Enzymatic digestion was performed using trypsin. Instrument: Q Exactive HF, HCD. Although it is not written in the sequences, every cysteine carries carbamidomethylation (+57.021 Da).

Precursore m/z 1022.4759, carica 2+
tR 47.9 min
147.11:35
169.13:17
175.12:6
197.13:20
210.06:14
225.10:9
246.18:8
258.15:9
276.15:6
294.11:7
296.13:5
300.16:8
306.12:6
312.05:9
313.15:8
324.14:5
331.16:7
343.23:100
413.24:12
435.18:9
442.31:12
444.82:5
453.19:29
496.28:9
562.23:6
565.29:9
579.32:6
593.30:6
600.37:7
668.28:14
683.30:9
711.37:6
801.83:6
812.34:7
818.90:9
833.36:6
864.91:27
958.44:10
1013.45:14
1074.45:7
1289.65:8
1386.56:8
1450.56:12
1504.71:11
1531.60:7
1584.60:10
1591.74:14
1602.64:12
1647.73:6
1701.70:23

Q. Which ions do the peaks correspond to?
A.
343.23 y3
147.11 y1
453.19 b3
864.91 y19++
1701.70 b18
197.13 internal VP
169.13 internal VP-CO
1591.74 y18
1013.45 parent-H2O++
668.28 b6
442.31 y4
1602.64 b17
1504.71 y17
258.15 internal SAV
435.18 b3-H2O
225.10 internal HS
1289.65 y14
246.18 y2
600.37 y6
1531.60 b16
812.34 b8
801.83 b17++
562.23 b12-H2O++

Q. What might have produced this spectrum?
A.
1) EWHSGASGGGNTSSESAVPVK	99%

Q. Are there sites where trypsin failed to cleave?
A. None.

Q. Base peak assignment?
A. The identity of the m/z 343.23 peak is y3: the last 3 residues (PVK), charge 1+.

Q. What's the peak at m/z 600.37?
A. m/z 600.37 is y6: the last 6 residues (SAVPVK), charge 1+.

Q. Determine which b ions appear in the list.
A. b3, b6, b8, b16, b17 and b18.